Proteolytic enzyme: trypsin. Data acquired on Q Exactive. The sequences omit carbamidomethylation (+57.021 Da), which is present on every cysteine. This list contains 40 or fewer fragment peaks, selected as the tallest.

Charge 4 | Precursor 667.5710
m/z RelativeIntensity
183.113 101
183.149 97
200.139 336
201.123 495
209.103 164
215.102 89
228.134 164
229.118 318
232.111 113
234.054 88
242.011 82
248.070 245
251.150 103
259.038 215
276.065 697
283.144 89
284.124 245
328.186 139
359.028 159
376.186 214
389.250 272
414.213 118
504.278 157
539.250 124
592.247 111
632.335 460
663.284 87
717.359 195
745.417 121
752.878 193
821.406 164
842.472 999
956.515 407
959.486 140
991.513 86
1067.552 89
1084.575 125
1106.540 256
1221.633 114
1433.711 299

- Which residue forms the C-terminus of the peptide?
  The residue is arginine (R).

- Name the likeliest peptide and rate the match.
  DCVDLFYLHAPDHQNPIQDTLR (prob. 99%)

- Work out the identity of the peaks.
  201.123 is internal DL-CO; 209.103 is internal HA; 215.102 is internal VD; 229.118 is internal DL; 248.070 is a2; 251.150 is internal LH; 276.065 is b2; 284.124 is internal APD; 328.186 is internal VDL; 376.186 is internal DLF; 389.250 is y3; 414.213 is internal YLH; 504.278 is y4; 539.250 is internal DLFY; 592.247 is internal PDHQN; 632.335 is y5; 717.359 is y12²⁺; 745.417 is y6; 752.878 is y13²⁺; 821.406 is y14²⁺; 842.472 is y7; 956.515 is y8; 959.486 is y16²⁺; 1067.552 is y9-NH3; 1084.575 is y9; 1221.633 is y10; 1433.711 is y12

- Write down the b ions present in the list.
  b2.

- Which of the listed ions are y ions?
  y3, y4, y5, y6, y7, y8, y9, y10, y12, y13, y14 and y16.

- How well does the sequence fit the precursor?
  Since the calculated m/z is 667.5710, the error works out to +0.1 ppm.